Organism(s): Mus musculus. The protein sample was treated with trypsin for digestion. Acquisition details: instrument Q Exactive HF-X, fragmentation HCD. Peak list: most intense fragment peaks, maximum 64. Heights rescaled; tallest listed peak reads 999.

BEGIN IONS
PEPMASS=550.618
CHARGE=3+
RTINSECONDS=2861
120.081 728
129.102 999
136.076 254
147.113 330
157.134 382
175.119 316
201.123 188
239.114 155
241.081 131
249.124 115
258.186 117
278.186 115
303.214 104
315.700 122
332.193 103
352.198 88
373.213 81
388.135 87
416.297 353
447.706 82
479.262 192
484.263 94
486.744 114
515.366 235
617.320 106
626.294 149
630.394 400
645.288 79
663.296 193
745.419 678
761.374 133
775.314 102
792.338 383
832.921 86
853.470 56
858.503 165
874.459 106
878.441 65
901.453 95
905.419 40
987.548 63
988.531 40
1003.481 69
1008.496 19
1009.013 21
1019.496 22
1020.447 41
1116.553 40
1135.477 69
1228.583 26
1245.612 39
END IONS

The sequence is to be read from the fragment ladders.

The neutral mass of the precursor (m/z 550.618, 3+) is 1648.832 Da.

y fragments, read from the C-terminus, starting with one water and one proton (19.018):
y1 147.113: +128.095 = K
y2 303.214: +156.101 = R
y3 416.297: +113.083 = L/I
y4 515.366: +99.069 = V
y5 630.394: +115.028 = D
y6 745.419: +115.025 = D
y7 858.503: +113.084 = L/I
y8 987.548: +129.045 = E
Final y -> MH+: 662.29 = a gap, left open

b ions, from the N-terminus, starting at a proton (1.007):
b? 663.296: +662.289 = a gap, left open
b? 792.338: +129.042 = E
b? 905.419: +113.081 = L/I
b? 1020.447: +115.028 = D
b? 1135.477: +115.030 = D

Putting the steps together: <gap 662.289>ELDDVLRK. This is not a full sequence. Leu and Ile weigh the same, so both are written L.

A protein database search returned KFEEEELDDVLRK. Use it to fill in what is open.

The gap of 662.289 is KFEEE, calculated 662.291.
Whole peptide: calculated 1648.831 Da, measured 1648.832.

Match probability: 0.99
Marked peaks: {"120.081": "imm F", "129.102": "y1-H2O", "147.113": "y1", "258.186": "y4++", "303.214": "y2", "315.700": "y5++", "373.213": "y6++", "388.135": "EEE internal", "416.297": "y3", "515.366": "y4", "630.394": "y5", "645.288": "b5-H2O", "663.296": "b5", "745.419": "y6", "761.374": "y12++", "775.314": "b6-NH3", "792.338": "b6", "858.503": "y7", "905.419": "b7", "987.548": "y8", "1020.447": "b8", "1135.477": "b9"}